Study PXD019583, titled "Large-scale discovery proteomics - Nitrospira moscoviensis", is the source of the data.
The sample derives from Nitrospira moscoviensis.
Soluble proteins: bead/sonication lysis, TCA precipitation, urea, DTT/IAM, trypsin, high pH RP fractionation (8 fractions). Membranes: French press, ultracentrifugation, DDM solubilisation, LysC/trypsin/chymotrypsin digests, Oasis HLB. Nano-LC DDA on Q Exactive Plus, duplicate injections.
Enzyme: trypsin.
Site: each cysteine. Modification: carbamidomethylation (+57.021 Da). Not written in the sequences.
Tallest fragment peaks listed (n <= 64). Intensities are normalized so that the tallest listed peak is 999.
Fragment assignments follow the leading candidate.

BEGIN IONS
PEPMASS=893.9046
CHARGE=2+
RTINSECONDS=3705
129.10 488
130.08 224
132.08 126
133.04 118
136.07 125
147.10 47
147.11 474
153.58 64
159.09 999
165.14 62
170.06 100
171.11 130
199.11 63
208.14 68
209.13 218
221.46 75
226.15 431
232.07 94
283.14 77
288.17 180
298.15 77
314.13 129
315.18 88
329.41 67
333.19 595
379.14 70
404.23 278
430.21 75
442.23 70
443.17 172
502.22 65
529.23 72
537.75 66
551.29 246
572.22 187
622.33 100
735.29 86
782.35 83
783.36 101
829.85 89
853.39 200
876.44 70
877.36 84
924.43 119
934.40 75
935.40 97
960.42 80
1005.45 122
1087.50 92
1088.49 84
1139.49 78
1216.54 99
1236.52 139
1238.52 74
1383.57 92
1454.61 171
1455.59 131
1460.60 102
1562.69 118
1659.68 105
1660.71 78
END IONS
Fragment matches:
147.11 → y1 +K
333.19 → y2 +W
404.23 → y3 +A
551.29 → y4 +F
622.33 → y5 +A
782.35 → y6 +C
853.39 → y7 +A
924.43 → y8 +A
1087.50 → y9 +Y
1216.54 → y10 +E
1460.60 → y12 +DE
829.85 → y14++ +PT
226.15 → b2 +KP
442.23 → b4 +TD
934.40 → b8
1005.45 → b9 +A
1236.52 → b11 +CA
1383.57 → b12 +F
1454.61 → b13 +A
129.10 → y1-H2O
130.08 → y1-NH3
315.18 → y2-H2O
208.14 → b2-H2O
209.13 → b2-NH3
171.11 → internal-PT-CO
199.11 → internal-PT
232.07 → internal-AC
314.13 → internal-PTD
379.14 → internal-CAF
443.17 → internal-PTDE
572.22 → internal-PTDEE
133.04 → imm. C(cam)
136.07 → imm. Y
159.09 → imm. W
Top hit: KPTDEEYAACAFAWK
How sure: confident
Alternative assignments: none close
Modifications: only the fixed ones | Molecular formula: C81H115N19O25S | Calculated monoisotopic mass: 1785.8032 Da | Mass error: -4.8 ppm | Explained intensity: 74% | Protein: Bifunctional purine biosynthesis protein PurH (purH, A0A0K2GBZ2)